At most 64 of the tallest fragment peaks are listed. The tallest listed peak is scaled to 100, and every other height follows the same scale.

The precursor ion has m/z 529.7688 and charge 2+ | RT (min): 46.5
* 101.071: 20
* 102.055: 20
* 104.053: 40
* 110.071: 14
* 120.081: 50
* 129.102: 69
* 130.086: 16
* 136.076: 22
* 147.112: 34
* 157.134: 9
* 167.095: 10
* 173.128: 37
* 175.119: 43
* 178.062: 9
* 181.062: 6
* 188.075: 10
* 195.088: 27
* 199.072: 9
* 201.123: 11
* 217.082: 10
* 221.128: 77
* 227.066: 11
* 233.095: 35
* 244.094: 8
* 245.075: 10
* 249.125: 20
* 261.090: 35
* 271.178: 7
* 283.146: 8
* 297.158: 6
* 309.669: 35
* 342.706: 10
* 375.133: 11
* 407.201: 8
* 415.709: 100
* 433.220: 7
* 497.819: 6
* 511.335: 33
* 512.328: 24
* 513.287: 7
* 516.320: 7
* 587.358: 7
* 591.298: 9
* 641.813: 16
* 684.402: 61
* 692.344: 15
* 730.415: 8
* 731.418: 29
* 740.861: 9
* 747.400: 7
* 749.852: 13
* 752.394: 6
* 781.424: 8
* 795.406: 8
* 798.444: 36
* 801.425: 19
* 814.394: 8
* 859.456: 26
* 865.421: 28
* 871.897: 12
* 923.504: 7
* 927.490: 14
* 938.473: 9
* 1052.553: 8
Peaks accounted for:
147.112,y_1 +K
516.320,y_4 +QLQ
587.358,y_5 +A
684.402,y_6 +P
342.706,y_6(2+)
798.444,y_7 +N
927.490,y_8 +E
261.090,b_2 +ME
375.133,b_3 +N
129.102,y_1-H2O
130.086,y_1-NH3
781.424,y_7-NH3
233.095,a_2
297.158,int PAQ
101.071,immonium Q
102.055,immonium E
104.053,immonium M
Peptide: MENPAQLQK [99%]
Modifications: none
Molecular formula: C44H75N13O15S
Theoretical neutral mass: 1057.5226 Da
Precursor mass error: +0.4 ppm
Intensity explained: 33%
Bond coverage: 6 of 8
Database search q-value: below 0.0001
Stretches of unproven order: Q6-Q8

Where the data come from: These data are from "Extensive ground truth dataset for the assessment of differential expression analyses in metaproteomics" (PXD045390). Protease for the digest: trypsin. Instrument = Orbitrap Exploris 480; fragmentation = HCD.